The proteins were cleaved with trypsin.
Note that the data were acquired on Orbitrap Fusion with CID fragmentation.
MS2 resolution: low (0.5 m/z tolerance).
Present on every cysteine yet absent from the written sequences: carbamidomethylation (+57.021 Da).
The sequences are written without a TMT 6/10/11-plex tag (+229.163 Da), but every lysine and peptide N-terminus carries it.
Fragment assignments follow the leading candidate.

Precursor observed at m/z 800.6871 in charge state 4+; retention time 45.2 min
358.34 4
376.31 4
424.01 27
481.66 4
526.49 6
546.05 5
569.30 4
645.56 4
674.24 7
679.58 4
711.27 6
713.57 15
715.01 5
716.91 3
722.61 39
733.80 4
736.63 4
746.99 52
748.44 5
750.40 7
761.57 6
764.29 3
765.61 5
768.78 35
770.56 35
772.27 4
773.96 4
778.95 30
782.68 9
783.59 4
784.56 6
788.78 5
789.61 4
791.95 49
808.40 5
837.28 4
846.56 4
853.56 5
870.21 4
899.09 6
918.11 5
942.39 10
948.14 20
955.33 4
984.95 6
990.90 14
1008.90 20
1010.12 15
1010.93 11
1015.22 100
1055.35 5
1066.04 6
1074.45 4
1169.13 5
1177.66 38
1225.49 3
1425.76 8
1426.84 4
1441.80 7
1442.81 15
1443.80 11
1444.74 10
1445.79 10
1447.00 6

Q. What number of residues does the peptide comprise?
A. 20 residues.

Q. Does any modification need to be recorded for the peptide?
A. Negative.

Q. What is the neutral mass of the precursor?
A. 3198.719 Da, where the mass equals 4 times (m/z − 1.00728).

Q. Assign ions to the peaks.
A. 376.31 y1 +K, 846.56 y3 +LK, 424.01 y3^2+, 853.56 y8^2+, 918.11 y9^2+ +E, 948.14 y19^3+, 750.40 b5, 990.90 b14^2+, 1177.66 b17^2+ +EED, 782.68 y14-18^3+, 942.39 b19^3+ or y19-18^3+

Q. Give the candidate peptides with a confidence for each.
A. QFSSASSQQGQEEKEEDLKK (near certain)

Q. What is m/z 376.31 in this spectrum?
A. m/z 376.31 corresponds to y1, i.e. the last residue (K), charge 1+.

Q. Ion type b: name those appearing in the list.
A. b5, b14 and b17.

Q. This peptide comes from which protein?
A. Translation initiation factor eIF2B subunit gamma (EIF2B3, Q9NR50), residues 236 to 255.